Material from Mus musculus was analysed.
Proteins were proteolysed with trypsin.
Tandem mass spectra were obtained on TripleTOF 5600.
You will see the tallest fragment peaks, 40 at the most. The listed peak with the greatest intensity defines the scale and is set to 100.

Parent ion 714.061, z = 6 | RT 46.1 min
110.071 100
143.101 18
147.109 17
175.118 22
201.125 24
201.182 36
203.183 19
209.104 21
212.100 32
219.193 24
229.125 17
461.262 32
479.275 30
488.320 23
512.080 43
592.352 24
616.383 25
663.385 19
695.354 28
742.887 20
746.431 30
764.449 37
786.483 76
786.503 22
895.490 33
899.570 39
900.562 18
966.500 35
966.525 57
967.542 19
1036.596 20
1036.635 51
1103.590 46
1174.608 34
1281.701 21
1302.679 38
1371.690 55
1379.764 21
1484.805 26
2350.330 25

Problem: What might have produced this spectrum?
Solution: (+304.21)-SSLATMAHAQSLVEAQPNVDK(+304.21)LVEDHLAVQSLIR (0.99)

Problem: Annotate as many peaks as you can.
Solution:
110.071 imm H
175.118 y1
201.125 int SL
209.104 int AH
461.262 b2-H2O
479.275 b2
488.320 y4
592.352 b3
616.383 y5
663.385 b4
695.354 b11^2
742.887 b12-H2O^2
746.431 b5-H2O
764.449 b5
786.483 y7
895.490 b6
899.570 y8
966.525 b7
967.542 b22^3
1036.635 y9
1103.590 b8
1174.608 b9
1302.679 b10
1371.690 b11-H2O
1379.764 y12
1484.805 b12-H2O
2350.330 y18

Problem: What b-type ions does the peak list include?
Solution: b2, b3, b4, b5, b6, b7, b8, b9, b10, b11 and b22.

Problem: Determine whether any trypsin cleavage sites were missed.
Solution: 1 (after K21).